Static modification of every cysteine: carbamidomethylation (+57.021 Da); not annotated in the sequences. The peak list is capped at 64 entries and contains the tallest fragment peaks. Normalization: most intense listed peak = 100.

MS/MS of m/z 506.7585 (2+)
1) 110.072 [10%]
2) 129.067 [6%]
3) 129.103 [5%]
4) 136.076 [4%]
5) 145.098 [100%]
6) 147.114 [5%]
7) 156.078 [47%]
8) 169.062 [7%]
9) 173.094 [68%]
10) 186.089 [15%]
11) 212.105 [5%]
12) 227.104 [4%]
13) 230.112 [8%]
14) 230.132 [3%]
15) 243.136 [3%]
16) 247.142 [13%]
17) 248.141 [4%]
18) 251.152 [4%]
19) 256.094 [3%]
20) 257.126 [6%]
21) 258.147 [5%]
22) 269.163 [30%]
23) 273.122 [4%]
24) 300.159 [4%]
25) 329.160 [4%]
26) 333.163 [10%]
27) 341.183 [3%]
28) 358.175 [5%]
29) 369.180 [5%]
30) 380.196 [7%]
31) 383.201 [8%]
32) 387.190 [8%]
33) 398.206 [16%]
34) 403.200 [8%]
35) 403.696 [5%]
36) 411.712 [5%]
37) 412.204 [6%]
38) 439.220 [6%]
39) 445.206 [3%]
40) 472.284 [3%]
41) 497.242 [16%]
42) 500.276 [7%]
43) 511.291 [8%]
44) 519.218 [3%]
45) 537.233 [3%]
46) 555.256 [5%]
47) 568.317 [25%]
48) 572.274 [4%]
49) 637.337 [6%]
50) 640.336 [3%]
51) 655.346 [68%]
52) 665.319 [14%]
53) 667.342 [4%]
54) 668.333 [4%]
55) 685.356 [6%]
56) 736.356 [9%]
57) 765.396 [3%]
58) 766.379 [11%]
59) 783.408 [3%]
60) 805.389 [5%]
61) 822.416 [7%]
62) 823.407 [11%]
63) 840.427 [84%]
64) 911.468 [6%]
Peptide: TAGQSGLELH
How sure: 0.99
Lower-ranked matches: none close
PTMs: none
Molecular formula: C42H69N13O16
Calculated monoisotopic mass: 1011.4985 Da
Precursor error: +3.9 ppm
Protein: Zinc finger and SCAN domain-containing protein 20 (ZSCAN20, P17040)
Protein positions: 135-144
Precursor neutral mass: 1011.502 Da
Peak assignments:
- 145.10: a(2)
- 840.43: y(8)
- 655.35: y(6)
- 173.09: b(2)
- 156.08: y(1)
- 269.16: y(2)
- 568.32: y(5)
- 398.21: y(3)
- 186.09: internal GQ
- 766.38: y(7)-NH3
- 823.41: y(8)-NH3
- 110.07: Imm-H
- 387.19: internal SGLE
- 230.11: b(3)
- 511.29: y(4)
- 383.20: y(7)-H2O 2+
- 822.42: y(8)-H2O
- 380.20: y(3)-H2O
- 412.20: y(8)-NH3 2+
- 637.34: y(6)-H2O
- 911.47: y(9)
- 129.07: internal AG
- 257.13: internal AGQ
- 258.15: internal SGL
- 411.71: y(8)-H2O 2+
- 358.18: b(4)
- 212.11: b(3)-H2O
- 273.12: internal GQS
- 251.15: y(2)-H2O
- 300.16: internal GLE
- 783.41: y(7)
- 765.40: y(7)-H2O
- 445.21: b(5)
- 243.14: internal LE

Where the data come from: The sample was sourced from Homo sapiens. Spectra were acquired by HCD fragmentation.